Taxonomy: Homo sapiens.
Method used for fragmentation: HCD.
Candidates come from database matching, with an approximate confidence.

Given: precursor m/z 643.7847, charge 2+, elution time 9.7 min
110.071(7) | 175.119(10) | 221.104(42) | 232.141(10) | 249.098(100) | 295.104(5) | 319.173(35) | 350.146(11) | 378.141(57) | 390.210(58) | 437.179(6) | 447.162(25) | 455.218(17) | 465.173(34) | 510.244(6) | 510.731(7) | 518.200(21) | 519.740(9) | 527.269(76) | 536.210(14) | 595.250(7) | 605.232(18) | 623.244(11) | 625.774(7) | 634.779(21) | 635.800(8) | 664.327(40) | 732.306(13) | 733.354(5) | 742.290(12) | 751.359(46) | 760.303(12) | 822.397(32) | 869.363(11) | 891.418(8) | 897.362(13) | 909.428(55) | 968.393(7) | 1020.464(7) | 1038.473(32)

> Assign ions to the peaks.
{"175.119": "y1", "232.141": "y2", "319.173": "y3", "390.210": "y4", "527.269": "y5", "664.327": "y6", "751.359": "y7", "822.397": "y8", "909.428": "y9", "455.218": "y9 2+", "1038.473": "y10", "519.740": "y10 2+", "249.098": "b2", "378.141": "b3", "465.173": "b4", "536.210": "b5", "623.244": "b6", "760.303": "b7", "897.362": "b8", "968.393": "b9", "510.244": "y5-NH3", "733.354": "y7-H2O", "891.418": "y9-H2O", "1020.464": "y10-H2O", "510.731": "y10-H2O 2+", "447.162": "b4-H2O", "518.200": "b5-H2O", "605.232": "b6-H2O", "742.290": "b7-H2O", "221.104": "a2", "350.146": "a3", "437.179": "a4", "595.250": "a6", "732.306": "a7", "869.363": "a8", "634.779": "parent-H2O 2+", "110.071": "immonium H"}

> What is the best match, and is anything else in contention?
#1 [-17.0265]-QHESASHHASGR	99%